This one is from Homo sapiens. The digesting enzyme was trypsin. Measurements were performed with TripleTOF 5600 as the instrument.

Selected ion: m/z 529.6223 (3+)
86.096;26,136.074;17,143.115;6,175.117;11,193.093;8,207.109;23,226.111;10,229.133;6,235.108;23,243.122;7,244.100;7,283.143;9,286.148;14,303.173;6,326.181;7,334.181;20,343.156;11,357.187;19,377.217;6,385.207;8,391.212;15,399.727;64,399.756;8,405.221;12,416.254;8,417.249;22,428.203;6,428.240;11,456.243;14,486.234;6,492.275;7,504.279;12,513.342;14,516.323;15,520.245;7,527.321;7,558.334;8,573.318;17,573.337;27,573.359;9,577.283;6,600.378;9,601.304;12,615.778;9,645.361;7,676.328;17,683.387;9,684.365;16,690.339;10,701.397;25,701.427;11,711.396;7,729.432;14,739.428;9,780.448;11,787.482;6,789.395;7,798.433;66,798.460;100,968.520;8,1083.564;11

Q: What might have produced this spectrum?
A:
#1 AYVAVDGIPQGVLER (prob. 99%)

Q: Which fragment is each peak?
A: 86.096 = Imm-L/I, 136.074 = Imm-Y, 175.117 = y1, 207.109 = a2, 235.108 = b2, 283.143 = PQG internal, 286.148 = y2-H2O, 334.181 = b3, 377.217 = a4, 385.207 = VAVD internal, 391.212 = y7-NH3++, 399.727 = y7++, 405.221 = b4, 417.249 = y3, 504.279 = b5, 516.323 = y4, 573.337 = y5, 601.304 = b6-H2O, 676.328 = b7, 683.387 = y6-H2O, 684.365 = y6-NH3, 701.397 = y6, 780.448 = y7-H2O, 798.460 = y7, 1083.564 = y10